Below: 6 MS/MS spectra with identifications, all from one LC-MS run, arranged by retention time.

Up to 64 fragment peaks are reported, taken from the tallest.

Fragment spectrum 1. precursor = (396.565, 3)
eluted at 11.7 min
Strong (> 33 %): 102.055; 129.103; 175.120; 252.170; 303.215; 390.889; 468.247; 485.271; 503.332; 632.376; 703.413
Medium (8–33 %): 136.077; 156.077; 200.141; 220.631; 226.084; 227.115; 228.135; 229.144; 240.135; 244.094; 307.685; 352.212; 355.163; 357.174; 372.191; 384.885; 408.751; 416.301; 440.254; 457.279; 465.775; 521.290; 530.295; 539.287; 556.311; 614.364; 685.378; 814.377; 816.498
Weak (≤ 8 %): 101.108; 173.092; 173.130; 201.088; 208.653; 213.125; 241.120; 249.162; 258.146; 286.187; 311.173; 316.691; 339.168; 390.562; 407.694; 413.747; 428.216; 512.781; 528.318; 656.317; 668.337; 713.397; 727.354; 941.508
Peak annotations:
- 101.11: a1
- 102.06: imm. E
- 173.09: internal AE-CO
- 175.12: y1
- 200.14: y3-NH3²⁺
- 201.09: internal AE
- 208.65: y3²⁺
- 226.08: internal EN-H2O
- 228.14: internal NI
- 240.14: b2-H2O
- 241.12: b2-NH3
- 244.09: internal EN
- 252.17: y4²⁺
- 258.15: b2
- 286.19: y2-NH3
- 303.22: y2
- 307.69: y5-H2O²⁺
- 316.69: y5²⁺
- 352.21: y6²⁺
- 355.16: b3-NH3
- 372.19: b3
- 390.56: precursor-H2O³⁺
- 390.89: precursor-NH3³⁺
- 408.75: y7²⁺
- 416.30: y3
- 428.22: internal ENIA
- 457.28: a4
- 465.78: y8²⁺
- 468.25: b4-NH3
- 485.27: b4
- 503.33: y4
- 521.29: y9-H2O²⁺
- 528.32: a5
- 530.30: y9²⁺
- 539.29: b5-NH3
- 556.31: b5
- 614.36: y5-H2O
- 632.38: y5
- 703.41: y6
- 816.50: y7
Potential peptides:
  KENIAESLKR (confidence 99%)
Formula: C50H90N16O17; Explained intensity: 81%; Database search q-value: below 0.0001; Measured neutral mass: 1186.673 Da

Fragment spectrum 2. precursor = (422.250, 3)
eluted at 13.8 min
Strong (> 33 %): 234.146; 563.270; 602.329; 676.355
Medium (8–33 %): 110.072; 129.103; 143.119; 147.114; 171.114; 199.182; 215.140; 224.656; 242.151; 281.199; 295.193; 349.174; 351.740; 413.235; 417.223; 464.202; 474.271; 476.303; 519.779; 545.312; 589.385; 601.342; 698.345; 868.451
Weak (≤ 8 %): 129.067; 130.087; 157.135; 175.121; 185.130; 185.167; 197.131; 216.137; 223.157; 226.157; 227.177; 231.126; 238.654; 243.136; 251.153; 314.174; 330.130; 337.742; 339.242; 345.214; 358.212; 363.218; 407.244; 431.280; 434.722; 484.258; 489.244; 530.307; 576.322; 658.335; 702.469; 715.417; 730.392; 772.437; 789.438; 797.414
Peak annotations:
- 110.07: imm. H
- 129.10: y1-H2O
- 130.09: y1-NH3
- 147.11: y1
- 216.14: y2-H2O
- 226.16: b2
- 234.15: y2
- 238.65: b4²⁺
- 295.19: b5²⁺
- 330.13: internal VDD
- 349.17: y3
- 351.74: b6²⁺
- 363.22: b3
- 464.20: y4
- 476.30: b4
- 563.27: y5
- 589.39: b5
- 676.36: y6
- 702.47: b6
- 789.44: y7
Potential peptides:
  PKHILIVDDSK (confidence 99%)
Formula: C57H97N15O17; Explained intensity: 41%; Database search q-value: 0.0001; Measured neutral mass: 1263.728 Da
Likely also present: AGLGAEAVR, 2+, precursor 422.24. Ions: b2 129.07, y1 175.12, b3 242.15, y4 474.27, y6 602.33, y7 715.42, y8 772.44

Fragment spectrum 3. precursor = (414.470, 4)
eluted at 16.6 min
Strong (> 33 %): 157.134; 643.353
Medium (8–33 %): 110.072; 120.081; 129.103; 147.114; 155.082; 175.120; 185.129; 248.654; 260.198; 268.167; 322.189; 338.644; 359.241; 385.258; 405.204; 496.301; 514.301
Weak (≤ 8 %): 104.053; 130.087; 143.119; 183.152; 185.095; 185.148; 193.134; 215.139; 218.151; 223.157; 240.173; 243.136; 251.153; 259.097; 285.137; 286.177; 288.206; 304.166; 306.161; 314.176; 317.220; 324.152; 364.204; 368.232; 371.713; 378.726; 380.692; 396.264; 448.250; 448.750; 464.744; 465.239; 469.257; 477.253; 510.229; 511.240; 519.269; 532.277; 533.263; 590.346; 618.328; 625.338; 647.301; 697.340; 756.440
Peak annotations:
- 104.05: imm. M
- 110.07: imm. H
- 129.10: y1-H2O
- 130.09: y1-NH3
- 147.11: y1
- 218.15: y2
- 223.16: a2
- 243.14: y7³⁺
- 251.15: b2
- 324.15: b6²⁺
- 364.20: y7²⁺
- 380.69: b7²⁺
- 448.25: y9²⁺
- 448.75: y9²⁺+i
- 464.74: b9²⁺
- 477.25: y5
- 510.23: b5
- 533.26: b10²⁺
- 590.35: y6
- 618.33: b12²⁺
- 647.30: b6
Potential peptides:
  HLGSDHLPAHIGAMAK (confidence 99%)
Formula: C72H115N23O20S; Explained intensity: 20%; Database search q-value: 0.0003; Measured neutral mass: 1653.851 Da

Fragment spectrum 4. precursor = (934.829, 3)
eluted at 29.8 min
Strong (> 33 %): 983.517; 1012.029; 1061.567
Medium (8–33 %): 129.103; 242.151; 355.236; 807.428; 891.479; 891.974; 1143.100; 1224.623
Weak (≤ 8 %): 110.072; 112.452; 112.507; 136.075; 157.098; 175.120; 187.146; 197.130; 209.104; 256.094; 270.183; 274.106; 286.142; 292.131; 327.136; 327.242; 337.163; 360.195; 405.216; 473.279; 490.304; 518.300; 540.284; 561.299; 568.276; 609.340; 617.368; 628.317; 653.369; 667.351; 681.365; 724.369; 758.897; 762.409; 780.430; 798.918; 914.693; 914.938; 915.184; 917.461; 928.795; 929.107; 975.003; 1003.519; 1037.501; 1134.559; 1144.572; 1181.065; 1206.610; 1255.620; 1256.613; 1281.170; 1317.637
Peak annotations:
- 129.10: internal VG-CO
- 136.08: imm. Y
- 157.10: internal VG
- 175.12: y1
- 242.15: b3
- 327.14: internal YY
- 327.24: a4
- 355.24: b4
- 490.30: a5
- 518.30: b5
- 653.37: a6
- 681.37: b6
- 724.37: y6
- 758.90: y15²⁺
- 780.43: b7
- 798.92: y16-NH3²⁺
- 807.43: y16²⁺
- 891.48: y18²⁺
- 891.97: y18²⁺+i
- 975.00: y20-NH3²⁺
- 983.52: y20²⁺
- 1003.52: b10-H2O
- 1012.03: y21²⁺
- 1061.57: y22²⁺
- 1143.10: y23²⁺
- 1206.61: y12
- 1224.62: y24²⁺
- 1281.17: y25²⁺
Potential peptides:
  GALIYYVGPSPAPPGRPIGSAGPTTSYR (confidence 90%)
Formula: C128H196N34O37; Explained intensity: 75%; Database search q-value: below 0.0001; Measured neutral mass: 2801.465 Da

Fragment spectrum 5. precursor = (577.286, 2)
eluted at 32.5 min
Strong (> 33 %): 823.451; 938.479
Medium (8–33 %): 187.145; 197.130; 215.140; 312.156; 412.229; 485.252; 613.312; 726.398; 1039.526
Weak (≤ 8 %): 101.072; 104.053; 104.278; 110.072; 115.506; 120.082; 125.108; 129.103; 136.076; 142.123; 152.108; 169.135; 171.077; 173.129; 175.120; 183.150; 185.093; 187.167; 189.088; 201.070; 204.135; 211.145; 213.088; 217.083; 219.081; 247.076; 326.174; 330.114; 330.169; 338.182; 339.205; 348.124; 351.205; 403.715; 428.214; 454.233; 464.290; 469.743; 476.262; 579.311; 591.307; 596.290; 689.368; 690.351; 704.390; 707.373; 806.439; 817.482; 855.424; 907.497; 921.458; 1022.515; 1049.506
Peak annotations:
- 101.07: imm. Q
- 104.05: imm. M
- 120.08: imm. F
- 129.10: y1-H2O
- 204.14: y2
- 219.08: a2
- 247.08: b2
- 330.11: b3-H2O
- 348.12: b3
- 351.21: y3
- 464.29: y4
- 579.31: y5
- 689.37: y6-H2O
- 690.35: y6-NH3
- 707.37: y6
- 806.44: y7
- 907.50: y8
- 1022.52: y9
Potential peptides:
  MDTVQDLFGK (confidence 90%)
Formula: C50H80N12O17S; Explained intensity: 14%; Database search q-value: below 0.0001; Measured neutral mass: 1152.557 Da
Likely also present: ITDPLQFYR, 2+, precursor 576.81. Ions: y1 175.12, b2 215.14, b3 330.17, y2 338.18, y3 485.25, y4 613.31, y5 726.40, y6 823.45, y7 938.48, y8 1039.53

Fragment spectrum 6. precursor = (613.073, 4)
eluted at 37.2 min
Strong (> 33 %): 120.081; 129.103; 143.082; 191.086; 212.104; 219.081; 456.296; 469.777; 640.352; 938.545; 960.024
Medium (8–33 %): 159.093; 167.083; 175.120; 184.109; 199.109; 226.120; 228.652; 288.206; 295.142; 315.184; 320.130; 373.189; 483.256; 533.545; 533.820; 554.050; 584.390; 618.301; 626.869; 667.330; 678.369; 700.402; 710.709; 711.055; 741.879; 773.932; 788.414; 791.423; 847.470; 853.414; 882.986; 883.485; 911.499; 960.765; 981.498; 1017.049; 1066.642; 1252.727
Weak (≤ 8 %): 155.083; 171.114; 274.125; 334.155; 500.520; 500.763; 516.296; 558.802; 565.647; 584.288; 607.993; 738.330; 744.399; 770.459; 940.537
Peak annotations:
- 120.08: imm. F
- 143.08: internal AA
- 155.08: internal PG
- 159.09: imm. W
- 171.11: internal TP-CO
- 175.12: y1
- 184.11: internal PN-CO
- 191.09: a2
- 199.11: internal TP
- 212.10: internal PN
- 219.08: b2
- 226.12: internal PGA
- 228.65: y4²⁺
- 288.21: y2
- 315.18: internal WK
- 320.13: b3
- 334.16: internal FW
- 373.19: internal PGAF
- 456.30: y4
- 469.78: y9²⁺
- 483.26: internal PAADK
- 516.30: y13³⁺
- 533.82: y10²⁺
- 584.29: internal PNPGAF
- 584.39: y5
- 607.99: y16³⁺
- 626.87: y11²⁺
- 640.35: y17³⁺
- 667.33: internal PGAFFF
- 678.37: y18³⁺
- 700.40: y12²⁺
- 710.71: y19³⁺
- 738.33: b8-H2O
- 744.40: y20³⁺
- 770.46: y7
- 773.93: y13²⁺
- 847.47: y14²⁺
- 882.99: y15²⁺
- 883.49: y15²⁺+i
- 911.50: y16²⁺
- 938.55: y9
- 960.02: y17²⁺
- 1017.05: y18²⁺
- 1066.64: y10
- 1252.73: y11
Potential peptides:
  SMTPNPGAFFFWKPAADKPALR (confidence 99%)
Formula: C116H169N29O28S; Explained intensity: 82%; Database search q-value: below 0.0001; Measured neutral mass: 2448.263 Da

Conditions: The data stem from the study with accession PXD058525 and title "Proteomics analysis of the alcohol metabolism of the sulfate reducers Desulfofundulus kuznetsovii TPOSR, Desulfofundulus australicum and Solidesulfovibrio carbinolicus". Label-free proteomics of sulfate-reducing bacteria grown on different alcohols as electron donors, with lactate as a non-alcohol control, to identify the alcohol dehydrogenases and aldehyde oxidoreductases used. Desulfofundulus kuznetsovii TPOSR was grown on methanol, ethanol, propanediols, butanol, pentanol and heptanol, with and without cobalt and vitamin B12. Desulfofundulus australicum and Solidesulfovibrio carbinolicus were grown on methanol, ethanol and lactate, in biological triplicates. Conditions of this sample: material: cells; genotype: wild type; treatment: electron donor: methanol; dose: 20 mM; medium: sulfate basal medium with cobalt and vitamin B12; time: mid-exponential phase. Protease for the digest: trypsin. Fragmentation was carried out by HCD, with Orbitrap Exploris 480 as the instrument.